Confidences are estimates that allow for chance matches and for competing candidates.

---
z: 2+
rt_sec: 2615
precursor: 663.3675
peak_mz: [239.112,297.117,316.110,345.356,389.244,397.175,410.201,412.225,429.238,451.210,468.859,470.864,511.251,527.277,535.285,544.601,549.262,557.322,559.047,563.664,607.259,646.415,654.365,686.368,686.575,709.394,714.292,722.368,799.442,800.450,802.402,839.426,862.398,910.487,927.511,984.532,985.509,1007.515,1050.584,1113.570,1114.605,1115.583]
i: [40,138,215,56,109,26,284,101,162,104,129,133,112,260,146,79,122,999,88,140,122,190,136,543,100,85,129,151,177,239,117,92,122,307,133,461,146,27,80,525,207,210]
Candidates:
  VIEGQLEPALEK 99%
Formula: C59H100N14O20
Monoisotopic mass: 1324.7238 Da
Precursor error: -2.6 ppm
Explained intensity: 48%
Residues whose order the peaks leave open: V1-I2, P8-A9, E11-K12
Fragment ions: 389.24 y3, 557.32 y5, 686.37 y6, 799.44 y7, 927.51 y8, 984.53 y9, 1113.57 y10, 527.28 b5, 1050.58 b10, 910.49 y8-NH3, 654.37 precursor-H2O++

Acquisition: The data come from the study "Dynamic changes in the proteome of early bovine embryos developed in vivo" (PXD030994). In terms of species, the sample is from Bos taurus. The study follows proteome changes across preimplantation development of bovine embryos produced in vivo in superovulated, inseminated donor cows. Pools of embryos at successive stages (8-12 cell, morula, compact morula, blastocyst in these runs) were compared by label-free spectral counting, with pairwise comparisons between consecutive stages. The sample: strain: Holstein (donor dams); material: pooled embryos; setting: developed in vivo; time: blastocyst. The sample was digested using trypsin. Analysis was carried out on timsTOF Pro.